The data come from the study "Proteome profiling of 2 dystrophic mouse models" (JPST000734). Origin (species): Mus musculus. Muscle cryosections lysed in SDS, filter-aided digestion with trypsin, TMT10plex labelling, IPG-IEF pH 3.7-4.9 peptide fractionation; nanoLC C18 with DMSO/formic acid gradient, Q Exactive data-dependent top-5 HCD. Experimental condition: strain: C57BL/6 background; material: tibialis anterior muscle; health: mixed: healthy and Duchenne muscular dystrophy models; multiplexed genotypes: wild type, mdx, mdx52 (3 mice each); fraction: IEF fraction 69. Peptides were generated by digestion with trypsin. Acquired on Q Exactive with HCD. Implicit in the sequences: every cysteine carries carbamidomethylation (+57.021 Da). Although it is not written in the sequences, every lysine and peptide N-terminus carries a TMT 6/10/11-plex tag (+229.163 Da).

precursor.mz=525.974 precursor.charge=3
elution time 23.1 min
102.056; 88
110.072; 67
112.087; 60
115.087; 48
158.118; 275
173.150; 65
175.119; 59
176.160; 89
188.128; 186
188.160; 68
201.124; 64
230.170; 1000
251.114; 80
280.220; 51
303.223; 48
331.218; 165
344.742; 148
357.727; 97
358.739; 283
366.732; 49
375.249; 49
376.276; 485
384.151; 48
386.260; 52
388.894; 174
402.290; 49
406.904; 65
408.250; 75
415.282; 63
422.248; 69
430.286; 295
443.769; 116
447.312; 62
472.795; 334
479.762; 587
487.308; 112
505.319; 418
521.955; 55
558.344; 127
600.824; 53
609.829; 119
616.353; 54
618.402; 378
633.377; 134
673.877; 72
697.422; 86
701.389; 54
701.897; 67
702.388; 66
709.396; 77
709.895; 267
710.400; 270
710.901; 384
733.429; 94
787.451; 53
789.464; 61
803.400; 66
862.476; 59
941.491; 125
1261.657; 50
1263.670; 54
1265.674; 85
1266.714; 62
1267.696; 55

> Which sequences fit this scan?
TVQREDIEK
Match confidence: 99%
Could also be: -

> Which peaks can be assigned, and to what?
- y1, 376.276
- y2, 505.319
- y3, 618.402
- y4, 733.429
- y5, 862.476
- b1, 331.218
- b2, 430.286
- b3, 558.344
- b4²⁺, 357.727
- b5²⁺, 422.248
- b6²⁺, 479.762
- b8²⁺, 600.824
- y2-H2O, 487.308
- b4-NH3, 697.422
- b6-NH3, 941.491
- a1, 303.223
- a2, 402.290
- imm(E), 102.056
- imm(R-NH3), 112.087
- cleaved tag, 230.170

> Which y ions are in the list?
y1, y2, y3, y4 and y5.

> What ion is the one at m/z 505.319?
The m/z 505.319 peak is y2, meaning the last 2 residues (EK), charge 1+.

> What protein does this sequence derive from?
Xin actin-binding repeat-containing protein 2 (Xirp2, Q4U4S6), residues 527 to 535.